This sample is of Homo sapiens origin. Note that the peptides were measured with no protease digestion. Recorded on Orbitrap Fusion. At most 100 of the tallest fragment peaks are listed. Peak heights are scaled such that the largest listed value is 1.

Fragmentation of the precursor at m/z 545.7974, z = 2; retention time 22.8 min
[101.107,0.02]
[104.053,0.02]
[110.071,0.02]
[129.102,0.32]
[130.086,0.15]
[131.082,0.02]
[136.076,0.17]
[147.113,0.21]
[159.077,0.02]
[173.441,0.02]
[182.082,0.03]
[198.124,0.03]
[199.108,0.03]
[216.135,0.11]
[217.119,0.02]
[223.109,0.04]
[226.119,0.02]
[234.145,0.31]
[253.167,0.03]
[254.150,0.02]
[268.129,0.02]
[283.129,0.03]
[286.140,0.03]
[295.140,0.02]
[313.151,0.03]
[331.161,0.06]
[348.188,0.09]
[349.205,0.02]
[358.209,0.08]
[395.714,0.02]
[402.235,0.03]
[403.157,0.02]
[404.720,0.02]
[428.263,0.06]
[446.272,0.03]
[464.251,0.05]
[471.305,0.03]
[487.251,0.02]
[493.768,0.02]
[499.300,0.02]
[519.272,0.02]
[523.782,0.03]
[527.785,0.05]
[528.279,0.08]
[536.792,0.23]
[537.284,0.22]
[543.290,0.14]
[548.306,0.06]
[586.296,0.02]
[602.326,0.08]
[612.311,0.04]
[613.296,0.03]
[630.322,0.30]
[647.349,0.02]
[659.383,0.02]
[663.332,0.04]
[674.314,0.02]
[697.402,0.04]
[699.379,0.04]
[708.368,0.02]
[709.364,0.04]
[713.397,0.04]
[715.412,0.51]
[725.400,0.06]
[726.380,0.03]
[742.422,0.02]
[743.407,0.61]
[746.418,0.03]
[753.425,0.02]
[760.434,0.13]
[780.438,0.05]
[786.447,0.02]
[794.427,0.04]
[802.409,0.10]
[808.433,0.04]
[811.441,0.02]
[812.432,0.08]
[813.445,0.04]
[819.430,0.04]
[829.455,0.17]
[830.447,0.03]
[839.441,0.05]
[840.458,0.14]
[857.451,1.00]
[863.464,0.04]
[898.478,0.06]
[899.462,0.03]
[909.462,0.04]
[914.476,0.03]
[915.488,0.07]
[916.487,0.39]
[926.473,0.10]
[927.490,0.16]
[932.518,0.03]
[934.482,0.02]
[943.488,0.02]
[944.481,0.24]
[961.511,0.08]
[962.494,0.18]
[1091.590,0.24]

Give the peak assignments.
y1 at 147.113, y2 at 234.145, y3 at 348.188, y5 at 548.306, y6 at 663.332, y7 at 819.430, y8 at 932.518, b2 at 159.077, b4 at 428.263, b5 at 543.290, b6 at 630.322, b7 at 743.407, b8 at 857.451, b9 at 944.481, y1-H2O at 129.102, y1-NH3 at 130.086, y2-H2O at 216.135, y2-NH3 at 217.119, y3-NH3 at 331.161, y7-NH3 at 802.409, y8-NH3 at 915.488, b3-H2O at 254.150, b6-H2O at 612.311, b6-NH3 at 613.296, b7-H2O at 725.400, b7-NH3 at 726.380, b8-H2O at 839.441, b9-H2O at 926.473, a2 at 131.082, a6 at 602.326, a7 at 715.412, a8 at 829.455, a9 at 916.487, p-H2O++ at 536.792, p-NH3++ at 537.284, K immonium at 101.107

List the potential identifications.
  GTIRDSLNSK | 0.99

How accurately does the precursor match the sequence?
From the calculated m/z, 545.7962, an error of +2.2 ppm follows.

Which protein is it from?
Gap junction gamma-1 protein (GJC1, P36383), residues 256 to 265.

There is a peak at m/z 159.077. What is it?
The identity of the m/z 159.077 peak is b2: the first 2 residues (GT), charge 1+.